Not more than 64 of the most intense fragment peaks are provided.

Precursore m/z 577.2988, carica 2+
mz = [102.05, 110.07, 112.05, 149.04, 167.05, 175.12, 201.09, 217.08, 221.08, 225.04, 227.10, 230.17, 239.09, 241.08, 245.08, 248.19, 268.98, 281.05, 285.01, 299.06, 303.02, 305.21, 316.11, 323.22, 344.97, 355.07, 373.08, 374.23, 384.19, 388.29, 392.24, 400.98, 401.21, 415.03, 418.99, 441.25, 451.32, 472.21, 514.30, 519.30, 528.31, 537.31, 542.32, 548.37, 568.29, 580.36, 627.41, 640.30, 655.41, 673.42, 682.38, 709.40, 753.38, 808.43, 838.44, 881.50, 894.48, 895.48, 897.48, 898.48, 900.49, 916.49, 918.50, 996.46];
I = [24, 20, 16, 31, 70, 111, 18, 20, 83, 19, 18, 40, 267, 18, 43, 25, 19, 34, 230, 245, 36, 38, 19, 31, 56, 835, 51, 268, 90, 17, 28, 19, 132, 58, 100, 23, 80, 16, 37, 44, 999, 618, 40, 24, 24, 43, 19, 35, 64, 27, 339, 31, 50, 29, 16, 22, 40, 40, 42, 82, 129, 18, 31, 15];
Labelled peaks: [(175.12, "y1"), (401.21, "y3"), (514.30, "y4"), (682.38, "y6"), (472.21, "b1"), (640.30, "b3"), (753.38, "b4"), (384.19, "y3-NH3"), (542.32, "b3-H3PO4"), (655.41, "b4-H3PO4"), (881.50, "b6-H3PO4"), (528.31, "precursor-H3PO4++"), (568.29, "precursor-H2O++"), (102.05, "imm(E)"), (305.21, "tag ion")]
Top hit: (tmtpro)-S(ph)PALPER
Confidence: 0.95
Modifications: a TMTpro tag on the N-terminus and phosphorylation on S1; Molecular formula: C41[13C]7H82N11[15N]2O17P; Calculated monoisotopic mass: 1152.5865 Da; Precursor mass error: -3.0 ppm; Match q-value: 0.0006; Neutral mass: 1152.583 Da; Order not shown by the fragments: P2-A3, P5-E6

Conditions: Recorded for this sample: fraction: 1. Cleavage enzyme: trypsin. The fragmentation method was HCD.